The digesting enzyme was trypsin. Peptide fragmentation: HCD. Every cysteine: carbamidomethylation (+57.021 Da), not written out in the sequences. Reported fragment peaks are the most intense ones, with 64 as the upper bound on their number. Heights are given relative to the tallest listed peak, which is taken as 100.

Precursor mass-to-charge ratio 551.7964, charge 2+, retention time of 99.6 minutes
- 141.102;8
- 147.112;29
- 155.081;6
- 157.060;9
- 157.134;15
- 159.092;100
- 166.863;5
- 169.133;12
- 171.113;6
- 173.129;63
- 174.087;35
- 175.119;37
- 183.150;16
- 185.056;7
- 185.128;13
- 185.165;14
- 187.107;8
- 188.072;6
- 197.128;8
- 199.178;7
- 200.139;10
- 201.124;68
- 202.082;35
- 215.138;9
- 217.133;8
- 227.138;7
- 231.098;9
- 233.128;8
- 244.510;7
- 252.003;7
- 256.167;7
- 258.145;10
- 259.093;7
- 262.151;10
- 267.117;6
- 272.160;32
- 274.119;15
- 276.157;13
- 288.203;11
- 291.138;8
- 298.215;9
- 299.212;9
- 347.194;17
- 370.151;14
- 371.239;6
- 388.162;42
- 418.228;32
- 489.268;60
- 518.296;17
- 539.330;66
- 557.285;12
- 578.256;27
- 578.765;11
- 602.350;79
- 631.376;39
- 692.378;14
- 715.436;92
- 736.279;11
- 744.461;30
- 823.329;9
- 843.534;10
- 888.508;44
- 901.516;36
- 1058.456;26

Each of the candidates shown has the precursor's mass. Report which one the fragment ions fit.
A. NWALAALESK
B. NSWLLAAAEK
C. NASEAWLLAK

Which one? B, NSWLLAAAEK.

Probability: 0.99
Fragment ions:
| m/z | ion |
|---|---|
| 159.092 | imm W |
| 715.436 | y7 |
| 602.350 | y6 |
| 489.268 | y5 |
| 388.162 | b3 |
| 901.516 | y8 |
| 174.087 | a2 |
| 202.082 | b2 |
| 418.228 | y4 |
| 147.112 | y1 |
| 347.194 | y3 |
| 157.134 | int(LA-28) |
| 274.119 | int(SW) |
| 370.151 | b3-18 |
| 276.157 | y2 |
| 185.128 | int(LA) |
| 258.145 | y2-18 |
| 298.215 | int(LLA) |
| 256.167 | int(LAA) |
| 185.056 | b2-17 |